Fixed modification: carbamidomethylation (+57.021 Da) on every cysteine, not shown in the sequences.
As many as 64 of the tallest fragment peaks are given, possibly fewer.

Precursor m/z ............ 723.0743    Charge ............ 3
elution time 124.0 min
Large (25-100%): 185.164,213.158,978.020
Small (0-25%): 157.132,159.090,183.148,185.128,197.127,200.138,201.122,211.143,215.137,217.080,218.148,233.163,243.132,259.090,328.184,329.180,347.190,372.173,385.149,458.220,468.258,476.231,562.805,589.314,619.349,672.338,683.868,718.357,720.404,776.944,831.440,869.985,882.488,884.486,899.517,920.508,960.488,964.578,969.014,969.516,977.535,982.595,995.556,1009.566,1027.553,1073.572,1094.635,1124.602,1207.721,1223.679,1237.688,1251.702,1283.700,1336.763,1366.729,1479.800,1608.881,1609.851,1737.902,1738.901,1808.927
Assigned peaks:
imm(W): 159.090
internal-PL-CO: 183.148
a2+: 185.164
y2-H2O+: 200.138
y2-NH3+: 201.122
internal-PL: 211.143
b2+: 213.158
internal-LE-CO: 215.137
internal-DT: 217.080
y2+: 218.148
internal-LE: 243.132
internal-EQ[Deamidated]: 259.090
b3+: 328.184
y3-H2O+: 329.180
y3+: 347.190
internal-EIE: 372.173
y4-H2O+: 458.220
y4+: 476.231
y5+: 589.314
y6+: 718.357
y12++: 720.404
y13++: 776.944
y7+: 831.440
y14++: 869.985
b7+: 884.486
y15++: 920.508
y8+: 960.488
y16-H2O++: 969.014
y16-NH3++: 969.516
y16++: 978.020
y17++: 1027.553
y9+: 1073.572
b9+: 1094.635
b10+: 1207.721
y11+: 1283.700
b11+: 1336.763
ID: LVDTWLRPLLEIEIEQ[Deamidated]AK - 0.99
Formula: C100H163N23O30; Precursor mass error: +3.4 ppm; Intensity explained: 76%; Bond coverage: 15 of 17; Precursor neutral mass: 2166.201 Da; Order not fixed by the main ion series: P8-L9, A17-K18

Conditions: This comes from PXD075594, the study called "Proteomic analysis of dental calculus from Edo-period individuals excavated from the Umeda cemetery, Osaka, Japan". Sample details: organism: Homo sapiens; material: dental calculus (archaeological). Protease used: trypsin. MS2 spectra: HCD, acquired on Q Exactive Plus.